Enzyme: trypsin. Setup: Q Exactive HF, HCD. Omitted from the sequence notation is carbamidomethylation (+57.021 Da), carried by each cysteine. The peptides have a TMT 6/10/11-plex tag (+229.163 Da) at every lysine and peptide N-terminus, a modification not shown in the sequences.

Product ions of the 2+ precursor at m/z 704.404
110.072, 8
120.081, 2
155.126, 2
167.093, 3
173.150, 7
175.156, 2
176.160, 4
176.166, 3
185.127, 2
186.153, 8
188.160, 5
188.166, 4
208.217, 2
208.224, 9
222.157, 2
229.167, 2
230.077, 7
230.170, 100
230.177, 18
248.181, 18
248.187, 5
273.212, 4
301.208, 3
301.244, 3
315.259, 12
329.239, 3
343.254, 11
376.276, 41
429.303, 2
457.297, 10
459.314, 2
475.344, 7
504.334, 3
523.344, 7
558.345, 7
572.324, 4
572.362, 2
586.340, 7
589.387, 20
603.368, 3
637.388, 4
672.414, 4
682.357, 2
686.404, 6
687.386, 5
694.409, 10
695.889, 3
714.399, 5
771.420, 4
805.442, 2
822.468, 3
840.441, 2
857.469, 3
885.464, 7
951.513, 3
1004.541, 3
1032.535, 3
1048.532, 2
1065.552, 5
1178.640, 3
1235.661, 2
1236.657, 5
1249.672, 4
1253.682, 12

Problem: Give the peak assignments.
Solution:
120.081,F immonium
230.170,intact tag
315.259,a1+
343.254,b1+
376.276,y1+
429.303,a2+
457.297,b2+
523.344,y2+
558.345,a3+
586.340,b3+
637.388,y3+
686.404,a4+
694.409,y4+
695.889,prec-NH3++
714.399,b4+
771.420,b5+
805.442,y5-NH3+
822.468,y5+
857.469,a6+
885.464,b6+
951.513,y6+
1004.541,a7+
1032.535,b7+
1048.532,y7-NH3+
1065.552,y7+

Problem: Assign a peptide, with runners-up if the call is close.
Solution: LNEQGNFK (firm, 99%)

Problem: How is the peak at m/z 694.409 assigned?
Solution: The annotation at m/z 694.409 is y4+, which stands for the last 4 residues (GNFK), charge 1+.

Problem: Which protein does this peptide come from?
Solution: E3 ubiquitin-protein ligase RBBP6 (RBBP6, Q7Z6E9), residues 1434 to 1441.

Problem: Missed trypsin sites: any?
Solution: Zero missed sites.